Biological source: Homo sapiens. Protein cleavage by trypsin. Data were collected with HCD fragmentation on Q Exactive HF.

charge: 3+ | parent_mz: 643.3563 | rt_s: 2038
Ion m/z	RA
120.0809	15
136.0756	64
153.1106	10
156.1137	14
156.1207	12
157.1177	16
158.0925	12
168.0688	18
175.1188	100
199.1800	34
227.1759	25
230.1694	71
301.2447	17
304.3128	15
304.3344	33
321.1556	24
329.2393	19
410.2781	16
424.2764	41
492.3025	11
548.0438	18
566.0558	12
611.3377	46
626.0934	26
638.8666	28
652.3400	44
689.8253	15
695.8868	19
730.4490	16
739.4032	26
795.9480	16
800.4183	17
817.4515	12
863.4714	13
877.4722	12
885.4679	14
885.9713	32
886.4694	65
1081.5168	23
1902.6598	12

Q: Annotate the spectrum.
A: 175.12 (y1), 652.34 (y5), 800.42 (y12^2+), 329.24 (b1), 492.30 (b2), 638.87 (b8^2+), 695.89 (b9^2+), 739.40 (b10^2+), 795.95 (b11^2+), 877.47 (b12^2+), 158.09 (y1-NH3), 321.16 (y2-NH3), 301.24 (a1), 136.08 (Imm-Y), 230.17 (intact tag)

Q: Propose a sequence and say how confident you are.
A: [TMT6plex]-VYK[TMT6plex]PSAGN[Deamidated]NSLYR
Probability: 98%
Runners-up: none in contention

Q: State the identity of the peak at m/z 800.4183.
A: What appears at m/z 800.4183 is y12^2+, namely the last 12 residues (YKPSAGNNSLYR), charge 2+.